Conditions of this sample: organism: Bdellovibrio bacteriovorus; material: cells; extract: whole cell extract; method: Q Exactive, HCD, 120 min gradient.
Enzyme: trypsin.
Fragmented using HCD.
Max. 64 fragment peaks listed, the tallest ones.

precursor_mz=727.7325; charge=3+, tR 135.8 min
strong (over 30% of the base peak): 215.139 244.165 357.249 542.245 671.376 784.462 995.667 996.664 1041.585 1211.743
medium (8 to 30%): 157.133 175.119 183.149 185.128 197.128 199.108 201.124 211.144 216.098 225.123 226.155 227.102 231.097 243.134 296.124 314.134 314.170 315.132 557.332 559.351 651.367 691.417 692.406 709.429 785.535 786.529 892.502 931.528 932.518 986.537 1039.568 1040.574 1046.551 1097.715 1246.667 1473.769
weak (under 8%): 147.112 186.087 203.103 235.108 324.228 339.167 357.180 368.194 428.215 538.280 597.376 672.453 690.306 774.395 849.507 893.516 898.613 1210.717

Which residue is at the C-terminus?
K = lysine.

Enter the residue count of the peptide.
Residue count: 20.

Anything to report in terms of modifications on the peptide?
No, none.

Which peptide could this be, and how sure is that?
LAVNTPIPESLDFLNAELPK (99%)

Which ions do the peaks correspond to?
147.112 [y1], 157.133 [a2], 185.128 [b2], 226.155 [y2-H2O], 244.165 [y2], 296.124 [internal-PES-H2O], 314.134 [internal-PES], 314.170 [internal-AEL], 315.132 [internal-NAE], 357.249 [y3], 428.215 [internal-LNAE], 542.245 [internal-PESLD], 557.332 [y5], 671.376 [y6], 691.417 [b7-H2O], 692.406 [b7-NH3], 709.429 [b7], 784.462 [y7], 931.528 [y8], 1046.551 [y9], 1246.667 [y11]

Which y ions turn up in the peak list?
y1, y2, y3, y5, y6, y7, y8, y9 and y11.

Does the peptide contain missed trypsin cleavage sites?
No missed sites.

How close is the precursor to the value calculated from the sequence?
Computed m/z 727.7316, giving +1.3 ppm error.

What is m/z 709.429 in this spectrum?
That's b7 at m/z 709.429, in other words the first 7 residues (LAVNTPI), charge 1+.